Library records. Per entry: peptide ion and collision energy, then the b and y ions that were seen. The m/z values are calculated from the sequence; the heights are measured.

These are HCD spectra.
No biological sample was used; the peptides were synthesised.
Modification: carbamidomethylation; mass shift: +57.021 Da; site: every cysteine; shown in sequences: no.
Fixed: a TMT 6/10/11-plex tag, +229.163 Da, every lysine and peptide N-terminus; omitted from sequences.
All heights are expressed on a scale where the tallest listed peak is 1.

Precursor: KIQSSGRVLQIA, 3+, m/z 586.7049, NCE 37
203.139 <0.37> <y(2)>
294.218 <1.00> <b(1)++>
350.760 <0.67> <b(2)++>
414.789 <0.78> <b(3)++>
458.305 <0.41> <b(4)++>
501.821 <0.33> <b(5)++>
530.332 <0.26> <b(6)++>
608.382 <0.26> <b(7)++>
657.917 <0.19> <b(8)++>
714.459 <0.48> <b(9)++>
756.473 <0.48> <y(7)>
778.488 <0.78> <b(10)++>
843.505 <0.30> <y(8)>
930.537 <0.63> <y(9)>
1058.595 <0.52> <y(10)>
1171.679 <0.48> <y(11)>

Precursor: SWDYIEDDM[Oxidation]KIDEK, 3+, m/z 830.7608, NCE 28
317.202 <0.17> <b(1)>
376.276 <0.17> <y(1)>
505.318 <0.67> <y(2)>
618.308 <0.83> <b(3)>
619.365 <1.00> <y(6)++>
620.345 <0.33> <y(3)>
676.878 <0.67> <y(7)++>
798.913 <0.33> <y(9)++>
936.987 <0.50> <y(11)++>
993.482 <0.33> <b(12)++>
994.500 <0.17> <y(12)++>
1138.525 <0.17> <b(7)>
1253.552 <0.33> <b(8)>

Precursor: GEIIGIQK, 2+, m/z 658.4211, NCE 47
287.192 <0.30> <b(1)>
376.276 <0.07> <y(1)>
416.234 <1.00> <b(2)>
504.334 <0.08> <y(2)>
529.318 <0.35> <b(3)>
617.418 <0.21> <y(3)>
674.440 <0.07> <y(4)>
699.424 <0.28> <b(5)>
787.524 <0.14> <y(5)>
900.608 <0.05> <y(6)>

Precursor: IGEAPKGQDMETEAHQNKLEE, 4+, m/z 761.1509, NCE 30
563.806 <1.00> <y(7)++>
599.325 <1.00> <y(8)++>
663.846 <1.00> <y(9)++>
677.890 <1.00> <b(9)++>
685.019 <0.67> <b(15)+++>
727.705 <1.00> <b(16)+++>
743.410 <0.33> <b(10)++>
807.932 <0.67> <b(11)++>
861.488 <0.67> <y(5)>
922.977 <1.00> <b(13)++>
958.495 <1.00> <b(14)++>
989.547 <0.67> <y(6)>

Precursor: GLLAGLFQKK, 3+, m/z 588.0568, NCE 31
287.192 <0.24> <b(1)>
367.270 <0.19> <y(2)++>
376.276 <0.57> <y(1)>
400.276 <0.58> <b(2)>
431.300 <0.55> <y(3)++>
504.834 <0.64> <y(4)++>
513.360 <0.51> <b(3)>
561.376 <0.13> <y(5)++>
584.397 <0.31> <b(4)>
589.887 <0.62> <y(6)++>
625.405 <0.81> <y(7)++>
641.418 <0.43> <b(5)>
681.947 <1.00> <y(8)++>
693.947 <0.73> <b(9)++>
733.534 <0.26> <y(2)>
738.489 <0.44> <y(9)++>
754.502 <0.55> <b(6)>
861.592 <0.26> <y(3)>
901.571 <0.18> <b(7)>
1008.661 <0.19> <y(4)>
1029.629 <0.15> <b(8)>
1249.803 <0.10> <y(7)>